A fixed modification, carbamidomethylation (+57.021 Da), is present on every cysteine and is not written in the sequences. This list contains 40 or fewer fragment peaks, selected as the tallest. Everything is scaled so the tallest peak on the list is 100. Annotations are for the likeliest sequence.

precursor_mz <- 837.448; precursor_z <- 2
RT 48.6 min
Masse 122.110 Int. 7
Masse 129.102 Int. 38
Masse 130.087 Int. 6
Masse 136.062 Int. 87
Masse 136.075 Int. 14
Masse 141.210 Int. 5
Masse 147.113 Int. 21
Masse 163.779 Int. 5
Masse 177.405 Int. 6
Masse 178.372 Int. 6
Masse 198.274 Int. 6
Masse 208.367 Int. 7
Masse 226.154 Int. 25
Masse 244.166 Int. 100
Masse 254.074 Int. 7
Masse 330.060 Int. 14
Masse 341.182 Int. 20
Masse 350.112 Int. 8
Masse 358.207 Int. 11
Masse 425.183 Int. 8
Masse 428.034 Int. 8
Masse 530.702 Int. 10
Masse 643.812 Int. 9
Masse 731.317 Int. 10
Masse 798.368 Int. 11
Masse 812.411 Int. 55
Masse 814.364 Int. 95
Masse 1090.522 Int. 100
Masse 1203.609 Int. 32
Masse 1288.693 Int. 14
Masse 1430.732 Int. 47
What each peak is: y1 = 147.113 | y2 = 244.166 | y3 = 358.207 | b7 = 814.364 | b9 = 1090.522 | b10 = 1203.609 | b12 = 1430.732 | y1-H2O = 129.102 | y1-NH3 = 130.087 | y2-H2O = 226.154 | y3-NH3 = 341.182 | imm(Y) = 136.075
Candidate sequences:
1. RLENGEDYLLINPK - probable
Monoisotopic mass: 1672.8784 Da
Explained intensity: 64%
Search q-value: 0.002
Measured neutral mass: 1672.881 Da

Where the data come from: Digest: trypsin.